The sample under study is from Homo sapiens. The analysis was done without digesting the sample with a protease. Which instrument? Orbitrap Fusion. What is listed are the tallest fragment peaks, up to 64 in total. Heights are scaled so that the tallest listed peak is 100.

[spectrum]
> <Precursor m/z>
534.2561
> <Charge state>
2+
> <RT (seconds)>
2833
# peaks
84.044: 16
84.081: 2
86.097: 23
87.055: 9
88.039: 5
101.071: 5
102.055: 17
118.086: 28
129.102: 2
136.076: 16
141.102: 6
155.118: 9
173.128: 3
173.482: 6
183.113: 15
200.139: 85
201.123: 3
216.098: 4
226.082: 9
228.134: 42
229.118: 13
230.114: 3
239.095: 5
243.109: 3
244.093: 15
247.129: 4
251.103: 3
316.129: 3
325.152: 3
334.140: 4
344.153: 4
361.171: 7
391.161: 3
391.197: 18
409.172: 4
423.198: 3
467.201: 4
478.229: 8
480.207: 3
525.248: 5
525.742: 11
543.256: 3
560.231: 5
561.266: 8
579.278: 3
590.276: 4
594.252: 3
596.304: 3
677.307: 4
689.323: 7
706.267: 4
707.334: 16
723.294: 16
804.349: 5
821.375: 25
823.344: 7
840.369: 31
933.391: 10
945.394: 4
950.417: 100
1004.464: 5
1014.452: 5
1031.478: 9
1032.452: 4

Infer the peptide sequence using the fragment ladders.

Charge 2+ and m/z 534.2561 put the neutral mass of the precursor at 1066.498 Da.

y series read C-terminus first; origin at water plus a proton (19.018):
y1 118.086: +99.068 = V
y2 247.129: +129.043 = E
y3 361.171: +114.042 = N
y5 590.276: +229.105 = a gap that may be Q + T (this step gives no order)
y6 677.307: +87.031 = S
y7 840.369: +163.062 = Y
Difference between MH+ and the last y ion: 227.14 = a gap that may be A + R, or L/I + N, or Q + V (this step gives no order)

Start at 1.007 (a proton) and follow the b series from the N-terminus:
b2 228.134: +227.127 = a gap that may be A + R, or L/I + N, or Q + V (this step gives no order)
b3 391.197: +163.063 = Y
b4 478.229: +87.032 = S
b5 579.278: +101.049 = T
b6 707.334: +128.056 = Q
b7 821.375: +114.041 = N
b8 950.417: +129.042 = E
How far from the last b ion to MH+ minus water? 99.08 = V

So far the sequence reads (227.127 Da)YSTQNEV, with masses in place of the unread parts.

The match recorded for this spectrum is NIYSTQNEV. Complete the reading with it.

NI weighs 227.127, for the gap of 227.127.
Total: 1066.493 Da calculated, 1066.498 Da from the precursor.

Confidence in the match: 0.99
Marked peaks: 118.09 = y1+, 247.13 = y2+, 361.17 = y3+, 590.28 = y5+, 677.31 = y6+, 840.37 = y7+, 228.13 = b2+, 391.20 = b3+, 478.23 = b4+, 579.28 = b5+, 707.33 = b6+, 821.38 = b7+, 950.42 = b8+, 229.12 = y2-H2O+, 823.34 = y7-NH3+, 561.27 = b5-H2O+, 689.32 = b6-H2O+, 804.35 = b7-NH3+, 933.39 = b8-NH3+, 87.06 = a1+, 200.14 = a2+, 525.25 = parent-H2O++, 525.74 = parent-NH3++, 216.10 = int. NE-CO, 226.08 = int. NE-H2O, 230.11 = int. TQ, 243.11 = int. QN, 244.09 = int. NE, 251.10 = int. YS, 344.15 = int. TQN, 480.21 = int. YSTQ, 84.04 = immonium E-H2O, 86.10 = immonium L/I, 101.07 = immonium Q, 102.06 = immonium E, 136.08 = immonium Y